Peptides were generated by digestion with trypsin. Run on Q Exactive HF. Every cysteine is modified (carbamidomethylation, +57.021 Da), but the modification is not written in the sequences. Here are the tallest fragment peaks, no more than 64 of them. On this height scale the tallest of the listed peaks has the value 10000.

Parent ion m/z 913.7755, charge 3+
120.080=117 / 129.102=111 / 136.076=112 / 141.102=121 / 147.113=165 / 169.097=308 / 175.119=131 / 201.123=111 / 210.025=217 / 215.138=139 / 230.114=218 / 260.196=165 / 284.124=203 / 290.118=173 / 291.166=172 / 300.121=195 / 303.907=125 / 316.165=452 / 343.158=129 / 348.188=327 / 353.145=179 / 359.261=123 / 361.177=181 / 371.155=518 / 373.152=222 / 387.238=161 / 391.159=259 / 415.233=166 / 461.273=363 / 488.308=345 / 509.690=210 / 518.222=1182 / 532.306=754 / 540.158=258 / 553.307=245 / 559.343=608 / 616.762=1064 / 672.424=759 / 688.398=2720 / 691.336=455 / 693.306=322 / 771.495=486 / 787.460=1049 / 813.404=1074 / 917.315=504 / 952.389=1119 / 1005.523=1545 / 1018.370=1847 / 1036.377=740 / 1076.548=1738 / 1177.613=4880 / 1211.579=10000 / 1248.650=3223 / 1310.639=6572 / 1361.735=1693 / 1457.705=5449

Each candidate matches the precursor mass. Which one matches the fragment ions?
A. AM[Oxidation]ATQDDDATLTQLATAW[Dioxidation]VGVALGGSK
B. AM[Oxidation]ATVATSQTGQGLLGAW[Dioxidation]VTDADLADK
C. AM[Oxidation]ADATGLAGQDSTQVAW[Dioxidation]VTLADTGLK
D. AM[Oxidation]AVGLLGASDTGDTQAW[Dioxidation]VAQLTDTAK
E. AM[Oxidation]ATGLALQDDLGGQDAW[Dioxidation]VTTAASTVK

A, that is, AM[Oxidation]ATQDDDATLTQLATAW[Dioxidation]VGVALGGSK. Matched ions (b and y): 14 for A, 3 for B, 3 for C, 2 for D and 3 for E.

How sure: 90%
What each peak is: [(129.102, "y1-H2O"), (147.113, "y1"), (290.118, "b3"), (291.166, "y3"), (348.188, "y4"), (373.152, "b4-H2O"), (391.159, "b4"), (461.273, "y5"), (532.306, "y6"), (688.398, "y8"), (787.460, "y9"), (917.315, "b9-H2O"), (1005.523, "y10"), (1018.370, "b10-H2O"), (1036.377, "b10"), (1076.548, "y11"), (1177.613, "y12"), (1248.650, "y13"), (1361.735, "y14")]